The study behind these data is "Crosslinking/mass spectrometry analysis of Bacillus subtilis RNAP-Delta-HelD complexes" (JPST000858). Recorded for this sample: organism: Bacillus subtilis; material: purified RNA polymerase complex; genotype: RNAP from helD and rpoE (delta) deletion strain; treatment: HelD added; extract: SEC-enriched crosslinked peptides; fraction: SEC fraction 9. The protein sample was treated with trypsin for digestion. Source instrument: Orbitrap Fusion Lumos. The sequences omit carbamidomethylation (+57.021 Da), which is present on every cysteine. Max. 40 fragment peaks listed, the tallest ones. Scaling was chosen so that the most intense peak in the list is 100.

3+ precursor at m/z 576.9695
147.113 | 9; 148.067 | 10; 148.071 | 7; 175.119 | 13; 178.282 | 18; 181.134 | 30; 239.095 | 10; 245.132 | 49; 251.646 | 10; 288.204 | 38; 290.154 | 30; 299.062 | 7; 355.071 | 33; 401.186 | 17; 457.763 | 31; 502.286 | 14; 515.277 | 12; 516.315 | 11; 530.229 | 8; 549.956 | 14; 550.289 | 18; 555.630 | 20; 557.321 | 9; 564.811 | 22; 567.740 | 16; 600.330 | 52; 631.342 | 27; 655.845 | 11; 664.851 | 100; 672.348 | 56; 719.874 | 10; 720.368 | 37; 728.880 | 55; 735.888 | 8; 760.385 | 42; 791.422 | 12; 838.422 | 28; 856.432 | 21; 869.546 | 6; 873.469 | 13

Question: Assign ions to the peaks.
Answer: 175.119 [y1], 288.204 [y2], 516.315 [y4], 631.342 [y5], 760.385 [y6], 873.469 [y7], 557.321 [b4], 672.348 [b5], 856.432 [b7], 838.422 [b7-H2O]

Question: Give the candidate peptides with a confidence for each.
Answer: RWTLDPSLEDLDIR, 0.99

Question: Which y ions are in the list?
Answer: y1, y2, y4, y5, y6 and y7.

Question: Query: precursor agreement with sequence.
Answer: The calculated m/z comes out at 576.9687, for an error of +1.4 ppm.